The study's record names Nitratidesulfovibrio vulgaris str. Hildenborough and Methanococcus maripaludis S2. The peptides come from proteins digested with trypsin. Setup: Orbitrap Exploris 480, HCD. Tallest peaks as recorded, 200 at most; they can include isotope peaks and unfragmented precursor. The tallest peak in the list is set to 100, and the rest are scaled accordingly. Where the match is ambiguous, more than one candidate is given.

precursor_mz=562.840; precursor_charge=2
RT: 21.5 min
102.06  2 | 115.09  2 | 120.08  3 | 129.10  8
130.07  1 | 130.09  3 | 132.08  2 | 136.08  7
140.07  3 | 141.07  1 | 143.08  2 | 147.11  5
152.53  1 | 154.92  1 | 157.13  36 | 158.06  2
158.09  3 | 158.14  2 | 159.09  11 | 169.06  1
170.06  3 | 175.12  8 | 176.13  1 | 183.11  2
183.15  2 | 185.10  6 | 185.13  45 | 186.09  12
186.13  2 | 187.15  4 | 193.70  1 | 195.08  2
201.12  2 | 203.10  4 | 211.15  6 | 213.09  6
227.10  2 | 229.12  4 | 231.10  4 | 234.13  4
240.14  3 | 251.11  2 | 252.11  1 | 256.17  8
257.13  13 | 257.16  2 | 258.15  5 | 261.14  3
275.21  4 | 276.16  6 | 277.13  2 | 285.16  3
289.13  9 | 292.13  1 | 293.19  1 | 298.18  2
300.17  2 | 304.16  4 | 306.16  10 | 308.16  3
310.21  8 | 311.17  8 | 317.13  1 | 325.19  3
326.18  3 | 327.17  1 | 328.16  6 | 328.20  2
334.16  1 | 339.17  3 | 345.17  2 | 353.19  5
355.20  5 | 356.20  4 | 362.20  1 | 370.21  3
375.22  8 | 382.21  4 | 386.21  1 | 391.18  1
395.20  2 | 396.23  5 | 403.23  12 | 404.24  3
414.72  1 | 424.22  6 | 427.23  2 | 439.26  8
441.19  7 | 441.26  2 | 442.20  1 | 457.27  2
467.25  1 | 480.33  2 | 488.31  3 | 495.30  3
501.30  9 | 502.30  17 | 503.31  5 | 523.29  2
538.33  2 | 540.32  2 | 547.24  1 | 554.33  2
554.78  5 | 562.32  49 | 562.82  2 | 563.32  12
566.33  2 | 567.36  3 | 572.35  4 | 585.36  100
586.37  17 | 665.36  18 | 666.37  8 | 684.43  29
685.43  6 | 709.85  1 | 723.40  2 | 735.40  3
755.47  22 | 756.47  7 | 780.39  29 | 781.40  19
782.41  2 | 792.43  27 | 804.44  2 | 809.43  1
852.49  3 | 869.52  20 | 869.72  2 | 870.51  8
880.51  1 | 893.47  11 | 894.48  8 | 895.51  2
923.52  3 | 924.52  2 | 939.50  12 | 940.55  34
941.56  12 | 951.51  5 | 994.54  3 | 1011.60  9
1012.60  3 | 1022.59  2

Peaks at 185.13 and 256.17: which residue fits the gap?
They sit 71.04 apart, and that matches alanine (A) (residue mass 71.04).

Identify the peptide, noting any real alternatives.
LAANAVPLVEK (prob. 0.99)

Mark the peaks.
585.36: y5
185.13: b2
157.13: a2
940.55: y9
684.43: y6
755.47: y7
869.52: y8
586.37: y5 13C
257.13: int. AAN
941.56: y9 13C
186.09: int. AN
1011.60: y10
375.22: y3
256.17: b3
129.10: y1-H2O
870.51: y8 13C
439.26: int. PLVE
310.21: int. VPL
756.47: y7 13C
211.15: int. PL
276.16: y2
424.22: b5-NH3
685.43: y6 13C
147.11: y1
258.15: y2-H2O
353.19: b4-NH3
229.12: int. VE
356.20: int. ANAV
382.21: int. NAVP
923.52: y9-NH3
285.16: int. NAV
567.36: y5-H2O
1012.60: y10 13C
130.09: y1-NH3
370.21: b4
488.31: y4
852.49: y8-NH3
158.09: int. AN-CO
186.13: b2 13C
554.33: precursor-NH3^2+
102.06: imm. E
158.14: a2 13C
523.29: b6-NH3
201.12: int. VE-CO
183.15: int. PL-CO
143.08: int. AA
115.09: int. AA-CO
293.19: y5^2+
Probably mixed in: ETIDYVVER, charge 2, m/z 562.29; its peaks: y1 175.12, b2 231.10, y2 304.16, y3 403.23, y4 502.30, y5 665.36, y6 780.39, y7 893.47